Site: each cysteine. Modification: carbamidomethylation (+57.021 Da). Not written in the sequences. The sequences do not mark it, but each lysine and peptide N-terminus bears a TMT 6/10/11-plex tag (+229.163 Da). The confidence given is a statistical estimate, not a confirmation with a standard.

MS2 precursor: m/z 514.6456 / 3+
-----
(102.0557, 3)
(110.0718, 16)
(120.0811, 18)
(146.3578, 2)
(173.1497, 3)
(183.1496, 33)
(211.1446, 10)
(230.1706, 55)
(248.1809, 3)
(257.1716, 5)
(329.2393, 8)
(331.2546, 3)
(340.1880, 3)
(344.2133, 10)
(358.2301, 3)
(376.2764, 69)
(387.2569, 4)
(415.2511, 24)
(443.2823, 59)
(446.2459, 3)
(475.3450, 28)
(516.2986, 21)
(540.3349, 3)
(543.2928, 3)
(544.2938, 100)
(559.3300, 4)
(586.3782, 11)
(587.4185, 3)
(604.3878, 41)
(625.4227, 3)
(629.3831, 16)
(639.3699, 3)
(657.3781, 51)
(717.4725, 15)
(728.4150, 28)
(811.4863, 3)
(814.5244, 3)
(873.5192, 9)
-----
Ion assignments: 376.2764 (y1), 475.3450 (y2), 604.3878 (y3), 717.4725 (y4), 814.5244 (y5), 443.2823 (y6^2), 344.2133 (b1), 415.2511 (b2), 544.2938 (b3), 657.3781 (b4), 728.4150 (b5), 586.3782 (y3-H2O), 639.3699 (b4-H2O), 387.2569 (a2), 516.2986 (a3), 629.3831 (a4), 183.1496 (internal PI-CO), 211.1446 (internal PI), 340.1880 (internal PIE), 102.0557 (immonium E), 230.1706 (tag ion)
Top candidate: NAEIAPIEVK
Est. probability: 99%
Modified residues: only the fixed ones
Precursor mass error: -5.2 ppm
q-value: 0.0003
Protein match: 3-ketoacyl-CoA thiolase, mitochondrial (acaa2, Q7ZVG1)
Termini: one end was not made by the enzyme
Stretches of unproven order: none

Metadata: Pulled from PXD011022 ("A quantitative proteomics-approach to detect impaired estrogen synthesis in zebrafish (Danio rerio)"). The sample originates from Danio rerio. The sample: material: liver; time: 21 days exposure. Proteolysis was carried out with trypsin. Source instrument: Q Exactive.